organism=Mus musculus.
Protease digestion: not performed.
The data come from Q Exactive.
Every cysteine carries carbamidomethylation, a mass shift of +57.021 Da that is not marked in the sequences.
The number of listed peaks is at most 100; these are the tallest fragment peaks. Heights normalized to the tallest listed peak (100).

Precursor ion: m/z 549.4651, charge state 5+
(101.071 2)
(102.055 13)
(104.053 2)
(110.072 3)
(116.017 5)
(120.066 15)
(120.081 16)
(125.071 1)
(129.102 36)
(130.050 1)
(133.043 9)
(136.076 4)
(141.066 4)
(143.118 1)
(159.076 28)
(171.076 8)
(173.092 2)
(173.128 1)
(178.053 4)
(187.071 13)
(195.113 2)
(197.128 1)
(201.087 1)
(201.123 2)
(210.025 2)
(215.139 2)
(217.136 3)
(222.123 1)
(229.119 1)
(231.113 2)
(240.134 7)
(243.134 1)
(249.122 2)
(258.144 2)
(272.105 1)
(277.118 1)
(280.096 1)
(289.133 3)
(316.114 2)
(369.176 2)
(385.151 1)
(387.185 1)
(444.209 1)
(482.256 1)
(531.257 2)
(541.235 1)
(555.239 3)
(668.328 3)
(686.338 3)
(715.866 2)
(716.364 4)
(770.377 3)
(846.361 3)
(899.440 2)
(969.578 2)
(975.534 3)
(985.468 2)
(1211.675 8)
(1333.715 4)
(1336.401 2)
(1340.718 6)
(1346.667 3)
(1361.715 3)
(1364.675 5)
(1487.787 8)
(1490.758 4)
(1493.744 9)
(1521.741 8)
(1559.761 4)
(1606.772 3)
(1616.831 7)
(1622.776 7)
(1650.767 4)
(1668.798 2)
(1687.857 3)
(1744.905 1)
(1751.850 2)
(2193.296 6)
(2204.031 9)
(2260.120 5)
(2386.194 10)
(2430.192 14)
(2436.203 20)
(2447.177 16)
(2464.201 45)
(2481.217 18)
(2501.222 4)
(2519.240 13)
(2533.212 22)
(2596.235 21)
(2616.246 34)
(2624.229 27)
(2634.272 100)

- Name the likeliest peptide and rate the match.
  DAEKELCKEFENQVRNGRLFCT (very strong)

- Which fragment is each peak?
  120.066 = y1, 280.096 = y2, 1364.675 = y11, 1493.744 = y12, 187.071 = b2, 316.114 = b3, 444.209 = b4, 686.338 = b6, 846.361 = b7, 541.235 = b13+++, 2204.031 = b18, 2464.201 = b20, 2624.229 = b21, 102.055 = y1-H2O, 1346.667 = y11-H2O, 1622.776 = y13-H2O, 1751.850 = y14-H2O, 555.239 = b5-H2O, 668.328 = b6-H2O, 2447.177 = b20-NH3, 159.076 = a2, 2436.203 = a20, 2596.235 = a21, 369.176 = internal-EKE-H2O, 387.185 = internal-EKE, 531.257 = internal-KELC, 101.071 = immonium Q, 120.081 = immonium F, 133.043 = immonium C(cam)

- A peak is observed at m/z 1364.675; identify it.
  The peak at m/z 1364.675 comes from y11, that is, the last 11 residues (NQVRNGRLFCT), charge 1+.

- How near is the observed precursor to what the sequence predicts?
  The calculated m/z equals 549.4644; accordingly, the error equals +1.4 ppm.

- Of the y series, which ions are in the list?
  y1, y2, y11 and y12.